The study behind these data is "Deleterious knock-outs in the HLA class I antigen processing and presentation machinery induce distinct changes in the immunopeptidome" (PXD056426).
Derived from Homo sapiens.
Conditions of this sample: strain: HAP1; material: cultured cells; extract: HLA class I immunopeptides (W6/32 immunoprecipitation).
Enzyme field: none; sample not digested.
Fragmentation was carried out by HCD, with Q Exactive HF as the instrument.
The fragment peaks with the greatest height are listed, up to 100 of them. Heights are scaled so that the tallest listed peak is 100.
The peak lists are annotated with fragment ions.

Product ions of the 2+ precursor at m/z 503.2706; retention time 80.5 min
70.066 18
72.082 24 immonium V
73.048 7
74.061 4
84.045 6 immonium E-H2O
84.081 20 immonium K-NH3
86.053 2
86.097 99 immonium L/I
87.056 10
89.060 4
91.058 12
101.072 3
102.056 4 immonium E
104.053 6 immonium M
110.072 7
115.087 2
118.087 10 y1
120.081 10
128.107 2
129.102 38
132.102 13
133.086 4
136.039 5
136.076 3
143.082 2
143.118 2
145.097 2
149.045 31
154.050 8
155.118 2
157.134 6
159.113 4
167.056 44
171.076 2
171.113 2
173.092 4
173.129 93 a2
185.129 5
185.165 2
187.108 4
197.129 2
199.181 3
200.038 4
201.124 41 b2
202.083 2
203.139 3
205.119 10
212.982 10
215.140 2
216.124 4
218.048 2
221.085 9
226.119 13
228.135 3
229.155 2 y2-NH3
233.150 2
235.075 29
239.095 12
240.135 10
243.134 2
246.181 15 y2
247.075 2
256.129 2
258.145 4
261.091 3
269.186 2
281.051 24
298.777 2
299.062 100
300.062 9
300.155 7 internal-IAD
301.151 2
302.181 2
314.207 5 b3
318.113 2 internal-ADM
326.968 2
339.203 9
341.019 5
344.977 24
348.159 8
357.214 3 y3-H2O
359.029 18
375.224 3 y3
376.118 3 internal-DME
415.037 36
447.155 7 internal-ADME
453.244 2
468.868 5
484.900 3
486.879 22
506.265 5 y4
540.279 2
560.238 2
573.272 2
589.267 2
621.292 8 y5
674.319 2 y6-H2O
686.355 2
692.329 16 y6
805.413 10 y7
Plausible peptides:
1) SLIADMEKV - high
Mods: none
Monoisotopic mass: 1004.5212 Da
Error: +5.4 ppm
Bonds covered: 7 of 8
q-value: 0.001
Protein: Tigger transposable element-derived protein 1 (TIGD1, Q96MW7)
Residues whose order the peaks leave open: S1-L2